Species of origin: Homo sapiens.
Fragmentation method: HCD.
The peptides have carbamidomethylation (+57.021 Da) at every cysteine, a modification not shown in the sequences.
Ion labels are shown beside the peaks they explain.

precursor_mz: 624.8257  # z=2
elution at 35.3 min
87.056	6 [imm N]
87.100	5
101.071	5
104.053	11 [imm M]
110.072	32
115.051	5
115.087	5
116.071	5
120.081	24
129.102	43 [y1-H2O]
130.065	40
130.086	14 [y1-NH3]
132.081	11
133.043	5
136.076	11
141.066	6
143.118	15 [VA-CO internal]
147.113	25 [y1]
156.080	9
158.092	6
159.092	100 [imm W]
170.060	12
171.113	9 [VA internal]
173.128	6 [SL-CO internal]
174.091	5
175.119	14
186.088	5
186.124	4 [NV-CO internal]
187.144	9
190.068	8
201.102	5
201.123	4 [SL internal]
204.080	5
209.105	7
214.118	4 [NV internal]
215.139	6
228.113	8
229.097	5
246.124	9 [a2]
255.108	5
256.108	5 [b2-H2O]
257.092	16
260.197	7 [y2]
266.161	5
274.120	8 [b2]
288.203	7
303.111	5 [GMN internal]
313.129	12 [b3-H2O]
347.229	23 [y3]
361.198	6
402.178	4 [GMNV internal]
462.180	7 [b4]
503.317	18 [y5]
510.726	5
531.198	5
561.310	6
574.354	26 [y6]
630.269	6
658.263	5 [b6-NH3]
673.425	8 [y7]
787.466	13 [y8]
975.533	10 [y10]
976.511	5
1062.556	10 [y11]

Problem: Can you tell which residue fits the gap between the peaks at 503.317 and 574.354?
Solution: For a gap of 71.037, the match is alanine (A), with residue mass 71.037.

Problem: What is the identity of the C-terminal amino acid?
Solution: K, that is, lysine.

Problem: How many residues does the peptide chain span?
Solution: 12 residues long.

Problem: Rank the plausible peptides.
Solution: WSGMNVAGVSLK (confidence 0.99)

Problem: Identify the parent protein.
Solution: L-lactate dehydrogenase A chain (LDHA, P00338), residues 201 to 212.